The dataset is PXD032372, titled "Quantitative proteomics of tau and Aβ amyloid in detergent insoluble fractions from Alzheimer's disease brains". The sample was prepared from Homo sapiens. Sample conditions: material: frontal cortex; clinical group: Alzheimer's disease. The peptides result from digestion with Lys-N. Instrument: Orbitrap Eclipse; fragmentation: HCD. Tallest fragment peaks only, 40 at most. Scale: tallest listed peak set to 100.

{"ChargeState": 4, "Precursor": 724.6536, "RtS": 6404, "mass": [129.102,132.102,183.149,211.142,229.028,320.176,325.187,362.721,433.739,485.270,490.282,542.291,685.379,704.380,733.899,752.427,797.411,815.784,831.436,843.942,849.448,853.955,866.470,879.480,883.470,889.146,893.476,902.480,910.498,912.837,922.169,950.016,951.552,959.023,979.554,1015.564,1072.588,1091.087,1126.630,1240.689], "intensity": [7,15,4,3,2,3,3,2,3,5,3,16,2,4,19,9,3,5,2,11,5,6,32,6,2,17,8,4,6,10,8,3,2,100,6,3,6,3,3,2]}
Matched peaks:
  132.102 y1 +L
  704.380 y12++
  797.411 y14++ +AD
  853.955 y15++ +L
  910.498 y16++ +L
  959.023 y17++ +P
  1015.564 y18++ +I
  1072.588 y19++ +N
  485.270 b5
  542.291 b6 +G
  320.176 b7++ +P
  752.427 b8 +L
  866.470 b9 +N
  433.739 b9++
  979.554 b10 +I
  490.282 b10++
  815.784 b23+++
  889.146 b25+++ +YG
  922.169 b26+++ +V
  950.016 y17-H2O++
  849.448 b9-NH3
  183.149 int PL-CO
  211.142 int PL
  325.187 int PLN
Proposed peptides:
1. KEGGLGPLNIPLLADVTRRLSEDYGVL, very high
Modified residues: none | Molecular formula: C129H215N35O40 | Calculated monoisotopic mass: 2894.5866 Da | Error: -0.4 ppm | Share of listed intensity explained: 76% | Backbone bonds with an ion: 13 of 26 | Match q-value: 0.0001 | Source protein: Peroxiredoxin-2 (PRDX2, P32119) | Organism: Homo sapiens